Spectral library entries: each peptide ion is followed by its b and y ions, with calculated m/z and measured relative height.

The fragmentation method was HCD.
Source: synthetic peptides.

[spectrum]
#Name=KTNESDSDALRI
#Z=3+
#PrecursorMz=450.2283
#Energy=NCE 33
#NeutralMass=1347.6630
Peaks
472.324 (100) y4
401.287 (78) y3
288.203 (49) y2
587.351 (48) y5
675.294 (24) b6
674.383 (24) y6
473.235 (21) b4
344.193 (12) b3
877.353 (9) b8
560.267 (8) b5
789.410 (7) y7
230.150 (6) b2
132.102 (5) y1
236.666 (4) y4++
762.326 (3) b7
237.121 (2) b4++
280.637 (1) b5++
201.147 (1) y3++
337.695 (1) y6++
381.667 (1) b7++
338.151 (1) b6++
876.442 (1) y8
609.291 (1) b11++
294.179 (1) y5++

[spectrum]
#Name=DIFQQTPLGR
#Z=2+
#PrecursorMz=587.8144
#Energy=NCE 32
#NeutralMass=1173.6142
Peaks
671.383 (100) y6
442.277 (71) y4
543.325 (64) y5
799.442 (59) y7
946.510 (55) y8
229.118 (38) b2
232.140 (11) y2
376.187 (10) b3
473.759 (7) y8++
175.119 (7) y1
504.245 (3) b4
632.304 (3) b5
400.225 (3) y7++
345.224 (2) y3
733.352 (2) b6
336.195 (1) y6++
272.166 (1) y5++

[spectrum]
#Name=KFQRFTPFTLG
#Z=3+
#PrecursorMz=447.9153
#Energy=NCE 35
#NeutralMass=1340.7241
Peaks
526.787 (100) b8++
404.727 (99) b6++
189.123 (83) y2
453.253 (74) b7++
577.311 (50) b9++
808.446 (42) b6
1052.568 (14) b8
707.399 (7) b5
437.239 (5) y4
276.171 (5) b2
404.229 (2) b3
1153.615 (2) b9
905.499 (2) b7
533.788 (2) y9++
354.203 (2) b5++
290.171 (2) y3
469.758 (2) y8++
534.292 (1) y5
280.669 (1) b4++

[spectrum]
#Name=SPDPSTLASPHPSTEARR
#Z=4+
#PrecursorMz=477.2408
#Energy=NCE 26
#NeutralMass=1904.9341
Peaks
477.249 (100) y8++
536.281 (56) y15+++
604.810 (42) y11++
525.776 (27) y9++
300.119 (26) b3
569.292 (24) y10++
185.092 (21) b2
755.392 (21) y14++
408.720 (20) y7++
711.876 (20) y13++
661.352 (19) y12++
574.624 (12) y16+++
201.632 (12) y3++
350.853 (8) y9+++
379.863 (4) y10+++
403.543 (3) y11+++
585.251 (3) b6
474.920 (3) y13+++
698.336 (3) b7
441.237 (3) y12+++
769.373 (2) b8
318.502 (2) y8+++
503.930 (2) y14+++
752.849 (2) b15++
175.119 (2) y1
545.762 (2) b11++
803.918 (1) y15++
816.432 (1) y7
606.975 (1) y17+++
856.405 (1) b9
397.172 (1) b4
484.204 (1) b5
402.257 (1) y3
594.288 (1) b12++
360.193 (1) y6++
577.948 (1) b17+++
266.154 (1) y4++